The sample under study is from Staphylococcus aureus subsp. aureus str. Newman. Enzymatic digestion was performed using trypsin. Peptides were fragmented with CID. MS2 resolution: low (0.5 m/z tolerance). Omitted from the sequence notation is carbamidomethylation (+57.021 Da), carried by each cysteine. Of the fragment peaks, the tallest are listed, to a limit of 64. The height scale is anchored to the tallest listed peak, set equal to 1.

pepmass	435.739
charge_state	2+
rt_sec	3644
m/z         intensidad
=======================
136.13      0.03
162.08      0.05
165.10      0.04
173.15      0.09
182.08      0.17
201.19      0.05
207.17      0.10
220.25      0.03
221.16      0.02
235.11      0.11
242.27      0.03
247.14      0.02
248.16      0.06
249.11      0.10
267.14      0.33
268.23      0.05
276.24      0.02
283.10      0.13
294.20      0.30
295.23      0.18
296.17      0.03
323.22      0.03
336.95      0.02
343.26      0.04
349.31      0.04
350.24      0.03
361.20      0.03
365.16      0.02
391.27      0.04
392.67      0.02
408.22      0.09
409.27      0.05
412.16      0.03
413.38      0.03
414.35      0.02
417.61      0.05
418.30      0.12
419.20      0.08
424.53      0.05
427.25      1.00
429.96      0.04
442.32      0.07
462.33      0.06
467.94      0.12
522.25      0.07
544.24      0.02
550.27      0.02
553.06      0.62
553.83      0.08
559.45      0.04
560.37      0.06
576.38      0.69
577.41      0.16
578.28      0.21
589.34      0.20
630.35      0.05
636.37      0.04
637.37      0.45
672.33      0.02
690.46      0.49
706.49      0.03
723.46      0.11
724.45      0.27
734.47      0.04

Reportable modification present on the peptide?
None.

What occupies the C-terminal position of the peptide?
The residue is lysine (K).

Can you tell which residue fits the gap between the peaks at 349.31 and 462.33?
Gap 113.02: leucine or isoleucine (L/I), residue mass 113.08.

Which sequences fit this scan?
FFNLTTK
How sure: 99%

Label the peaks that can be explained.
y2 = 248.16, a2 = 267.14, y3 = 349.31, b3-H2O = 391.27, y4 = 462.33, b4 = 522.25, y5-NH3 = 559.45, y5 = 576.38, y5 13C = 577.41, y6 = 723.46, b6 = 724.45

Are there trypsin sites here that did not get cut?
Zero.

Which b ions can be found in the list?
b4 and b6.

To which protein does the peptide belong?
Uncharacterized protein (NWMN_0663, A0A0H3KEZ6), residues 51 to 57.

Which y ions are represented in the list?
y2, y3, y4, y5 and y6.